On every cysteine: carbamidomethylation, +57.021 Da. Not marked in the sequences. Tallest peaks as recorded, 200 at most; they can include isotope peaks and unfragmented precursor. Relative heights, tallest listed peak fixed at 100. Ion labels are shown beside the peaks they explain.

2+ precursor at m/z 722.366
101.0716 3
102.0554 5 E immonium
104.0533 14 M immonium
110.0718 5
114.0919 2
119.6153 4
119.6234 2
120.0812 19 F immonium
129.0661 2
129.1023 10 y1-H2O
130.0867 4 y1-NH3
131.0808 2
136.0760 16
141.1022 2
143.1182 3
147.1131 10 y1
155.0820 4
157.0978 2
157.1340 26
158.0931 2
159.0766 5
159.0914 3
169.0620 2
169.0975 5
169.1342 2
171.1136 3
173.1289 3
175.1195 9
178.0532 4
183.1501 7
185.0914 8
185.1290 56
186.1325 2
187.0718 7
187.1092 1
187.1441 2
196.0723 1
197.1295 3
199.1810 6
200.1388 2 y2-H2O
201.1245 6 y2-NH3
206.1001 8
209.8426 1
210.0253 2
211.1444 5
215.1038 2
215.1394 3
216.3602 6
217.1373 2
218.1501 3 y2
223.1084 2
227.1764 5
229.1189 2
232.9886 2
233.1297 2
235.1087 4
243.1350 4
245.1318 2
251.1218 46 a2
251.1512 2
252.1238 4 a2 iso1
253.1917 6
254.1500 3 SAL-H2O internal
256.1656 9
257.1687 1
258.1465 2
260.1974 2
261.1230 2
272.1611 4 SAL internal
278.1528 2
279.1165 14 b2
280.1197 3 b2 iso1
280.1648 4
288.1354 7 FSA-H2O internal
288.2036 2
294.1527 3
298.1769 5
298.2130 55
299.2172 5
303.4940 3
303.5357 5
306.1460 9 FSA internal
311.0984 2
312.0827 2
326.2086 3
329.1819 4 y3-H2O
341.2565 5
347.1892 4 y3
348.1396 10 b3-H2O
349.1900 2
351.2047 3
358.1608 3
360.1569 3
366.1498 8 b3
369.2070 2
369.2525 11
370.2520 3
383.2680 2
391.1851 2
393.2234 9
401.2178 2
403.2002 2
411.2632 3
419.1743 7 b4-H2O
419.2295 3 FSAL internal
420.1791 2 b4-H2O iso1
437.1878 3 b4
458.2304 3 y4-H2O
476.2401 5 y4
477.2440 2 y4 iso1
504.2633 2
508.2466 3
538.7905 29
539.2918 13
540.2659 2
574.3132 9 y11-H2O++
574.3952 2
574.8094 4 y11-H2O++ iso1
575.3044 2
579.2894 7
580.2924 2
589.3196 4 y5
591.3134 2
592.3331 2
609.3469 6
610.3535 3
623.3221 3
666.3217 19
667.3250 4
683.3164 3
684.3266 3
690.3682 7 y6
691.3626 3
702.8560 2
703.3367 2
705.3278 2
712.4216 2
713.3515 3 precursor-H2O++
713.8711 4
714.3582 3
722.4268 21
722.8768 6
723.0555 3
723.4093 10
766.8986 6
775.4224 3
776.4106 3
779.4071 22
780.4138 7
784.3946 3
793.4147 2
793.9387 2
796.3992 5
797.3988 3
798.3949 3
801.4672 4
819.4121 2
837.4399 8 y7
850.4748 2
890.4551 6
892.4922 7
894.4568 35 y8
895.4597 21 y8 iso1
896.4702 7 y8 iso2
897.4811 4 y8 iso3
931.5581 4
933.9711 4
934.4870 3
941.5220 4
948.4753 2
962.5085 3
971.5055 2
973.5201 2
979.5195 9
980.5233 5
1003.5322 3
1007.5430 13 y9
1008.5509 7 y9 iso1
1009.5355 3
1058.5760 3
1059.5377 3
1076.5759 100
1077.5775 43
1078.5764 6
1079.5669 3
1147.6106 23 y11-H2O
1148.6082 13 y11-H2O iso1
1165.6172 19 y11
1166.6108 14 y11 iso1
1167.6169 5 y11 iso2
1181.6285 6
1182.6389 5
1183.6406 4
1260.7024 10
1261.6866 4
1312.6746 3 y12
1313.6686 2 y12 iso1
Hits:
* MFSALGFTLEEAK (confidence 0.99)
Mods: none
Molecular formula: C66H102N14O20S
Explained intensity: 31%
Bonds covered: 12 of 12

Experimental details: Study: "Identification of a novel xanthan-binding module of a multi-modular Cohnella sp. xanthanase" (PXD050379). Organism(s): Cohnella sp. The digest was prepared with trypsin. The spectra come from Q Exactive HF, and fragmentation was by HCD.